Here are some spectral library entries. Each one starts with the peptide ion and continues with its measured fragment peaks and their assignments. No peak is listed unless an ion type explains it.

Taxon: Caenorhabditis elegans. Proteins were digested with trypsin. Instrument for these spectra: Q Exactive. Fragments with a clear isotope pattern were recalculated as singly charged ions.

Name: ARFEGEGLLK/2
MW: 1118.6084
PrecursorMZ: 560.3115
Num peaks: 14
147.1125 639 y1+
211.1197 51 b2-NH3+
228.1457 40 b2+
242.1855 61 y2-H2O+
260.1956 274 y2+
374.1750 76 b7++
430.2991 53 y4+
504.2583 72 b4+
690.3189 84 b6+
747.3386 676 b7+
832.4279 605 a8+
860.4269 999 b8+
945.5138 462 a9+
973.5090 495 b9+
How sure: 0.99

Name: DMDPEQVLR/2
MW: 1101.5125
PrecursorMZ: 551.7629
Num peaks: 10
175.1185 114 y1+
219.0797 518 a2+
227.1019 48 int(PE)
247.0750 107 b2+
341.2178 129 int(QVL)
371.2174 234 y6++
515.3312 139 y4+
644.3730 122 y5+
741.4249 999 y6+
856.4511 270 y7+
How sure: 0.99

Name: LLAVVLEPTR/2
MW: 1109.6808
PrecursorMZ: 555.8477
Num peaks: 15
175.1191 74 y1+
199.1801 824 a2+
213.1597 41 int(VL)
227.1748 775 b2+
270.1802 62 int(AVV)
284.1958 47 int(LAV)
298.2113 441 b3+
373.2174 432 y3+
383.2646 38 int(LAVV)
397.2821 107 b4+
502.2595 170 y4+
615.3452 665 y5+
714.4141 905 y6+
813.4869 385 y7+
884.5170 999 y8+
How sure: 0.99